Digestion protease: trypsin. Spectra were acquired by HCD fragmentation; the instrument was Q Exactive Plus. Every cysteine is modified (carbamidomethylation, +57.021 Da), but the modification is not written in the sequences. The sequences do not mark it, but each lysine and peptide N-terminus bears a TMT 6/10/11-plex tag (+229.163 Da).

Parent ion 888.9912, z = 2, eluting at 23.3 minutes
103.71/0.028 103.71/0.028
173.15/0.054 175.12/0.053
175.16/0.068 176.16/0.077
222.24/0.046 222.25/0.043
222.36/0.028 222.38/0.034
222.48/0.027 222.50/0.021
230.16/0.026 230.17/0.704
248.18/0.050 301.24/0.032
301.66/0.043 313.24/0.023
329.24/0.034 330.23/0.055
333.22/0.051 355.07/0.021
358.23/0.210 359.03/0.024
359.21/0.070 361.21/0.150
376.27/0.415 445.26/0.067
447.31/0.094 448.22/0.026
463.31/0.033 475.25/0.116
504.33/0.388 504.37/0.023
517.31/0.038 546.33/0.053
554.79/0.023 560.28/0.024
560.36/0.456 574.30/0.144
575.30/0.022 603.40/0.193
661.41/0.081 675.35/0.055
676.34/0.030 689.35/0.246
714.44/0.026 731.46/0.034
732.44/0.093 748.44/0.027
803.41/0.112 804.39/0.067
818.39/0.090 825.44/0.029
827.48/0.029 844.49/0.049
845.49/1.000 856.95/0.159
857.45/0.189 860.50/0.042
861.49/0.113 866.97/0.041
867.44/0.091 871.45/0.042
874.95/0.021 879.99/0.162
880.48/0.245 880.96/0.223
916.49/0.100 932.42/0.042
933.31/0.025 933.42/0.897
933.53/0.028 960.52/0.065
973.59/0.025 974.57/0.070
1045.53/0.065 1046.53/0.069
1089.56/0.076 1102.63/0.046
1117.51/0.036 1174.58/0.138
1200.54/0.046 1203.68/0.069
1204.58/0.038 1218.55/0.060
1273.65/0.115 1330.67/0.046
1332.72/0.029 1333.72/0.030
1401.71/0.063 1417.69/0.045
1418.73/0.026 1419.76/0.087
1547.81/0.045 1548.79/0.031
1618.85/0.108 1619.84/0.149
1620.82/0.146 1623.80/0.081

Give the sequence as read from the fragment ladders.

Precursor: m/z 888.9912; charge: 2+; neutral mass: 1775.968 Da.

y ladder from the C-terminus, baseline water + proton = 19.018:
y1 376.27: +357.25 = K(+229.16)
y2 447.31: +71.04 = A
y3 504.33: +57.02 = G
y4 603.40: +99.07 = V
y5 732.44: +129.04 = perhaps E
y6 861.49: +129.05 = E
y7 974.57: +113.08 = L/I
y8 1102.63: +128.06 = Q
y9 1203.68: +101.05 = T
y10 1332.72: +129.04 = E
y11 1419.76: +87.04 = S
Subtract the last y ion from the whole peptide (MH+): 357.22 = Q with the terminal +229.16

Beginning at a proton (1.007), read the b ions from the N-terminus:
b1 358.23: +357.22 = Q with the terminal +229.16
b2 445.26: +87.03 = S
b3 574.30: +129.04 = E
b4 675.35: +101.05 = T
b5 803.41: +128.06 = Q
b6 916.49: +113.08 = L/I
b7 1045.53: +129.04 = E
b8 1174.58: +129.05 = perhaps E
b9 1273.65: +99.07 = V
b10 1330.67: +57.02 = G
b11 1401.71: +71.04 = A
From the final b ion to the whole peptide (MH+ minus water): 357.25 = K(+229.16)

Together the steps give QSETQLE[129.05 Da]VGAK, with each open stretch written as its mass. L stands for leucine or isoleucine, which have the same mass.

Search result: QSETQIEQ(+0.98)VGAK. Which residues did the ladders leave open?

129.05 = Q(+0.98) (calculated 129.043)
The whole peptide comes to 1775.967 Da, against 1775.968 measured.

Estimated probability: 98%
Ion assignments: 230.17 whole tag; 330.23 a1; 358.23 b1; 376.27 y1; 445.26 b2; 447.31 y2; 504.33 y3; 574.30 b3; 603.40 y4; 675.35 b4; 732.44 y5; 803.41 b5; 861.49 y6; 879.99 precursor-H2O 2+; 880.48 precursor-NH3 2+; 916.49 b6; 974.57 y7; 1045.53 b7; 1046.53 b7 iso1; 1102.63 y8; 1174.58 b8; 1203.68 y9; 1273.65 b9; 1330.67 b10; 1332.72 y10; 1333.72 y10 iso1; 1401.71 b11; 1419.76 y11